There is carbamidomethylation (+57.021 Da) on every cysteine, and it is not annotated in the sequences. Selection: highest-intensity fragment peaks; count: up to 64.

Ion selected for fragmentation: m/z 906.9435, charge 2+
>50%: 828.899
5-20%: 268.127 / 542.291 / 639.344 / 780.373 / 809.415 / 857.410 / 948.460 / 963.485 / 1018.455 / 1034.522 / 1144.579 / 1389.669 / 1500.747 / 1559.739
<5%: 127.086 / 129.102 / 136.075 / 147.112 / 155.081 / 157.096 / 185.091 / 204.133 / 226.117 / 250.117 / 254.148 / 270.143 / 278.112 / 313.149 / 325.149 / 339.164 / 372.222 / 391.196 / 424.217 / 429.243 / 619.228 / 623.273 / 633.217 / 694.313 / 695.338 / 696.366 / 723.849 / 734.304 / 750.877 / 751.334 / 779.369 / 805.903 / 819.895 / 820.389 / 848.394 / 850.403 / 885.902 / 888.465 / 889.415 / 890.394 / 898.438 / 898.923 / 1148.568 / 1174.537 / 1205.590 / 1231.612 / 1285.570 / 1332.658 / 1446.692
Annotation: y1 147.112, y9 948.460, y11 1144.579, y12 1231.612, y13 1332.658, y15 1500.747, y15++ 750.877, b2 185.091, b3 313.149, y1-H2O 129.102, y4-H2O 429.243, y16-H2O++ 805.903, a2 157.096, p-NH3++ 898.438
Assignment: SPQPATSPVPSETSQTAK (prob. 90%)
Mods: none; Bonds covered: 7 of 17; Protein: Unconventional myosin-XVIIIa (Myo18a, A0A4Y5WWJ7); Protein positions: 47-64; Taxon: Mus musculus; Precursor neutral mass: 1811.872 Da; Residues the ladder does not order: S1-P2, P4-A5, P8-V9, P10-A17

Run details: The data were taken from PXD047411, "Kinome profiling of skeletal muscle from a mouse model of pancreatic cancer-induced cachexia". The sample was sourced from Mus musculus. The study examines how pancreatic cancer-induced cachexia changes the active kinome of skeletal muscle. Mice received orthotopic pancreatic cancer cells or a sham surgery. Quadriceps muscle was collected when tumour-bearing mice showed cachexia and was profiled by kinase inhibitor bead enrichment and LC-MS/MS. Experimental condition: strain: C57BL/6J; material: quadriceps muscle; extract: multiplexed kinase inhibitor bead enrichment. Enzymatic digestion was performed using trypsin. Acquisition: HCD on Q Exactive HF.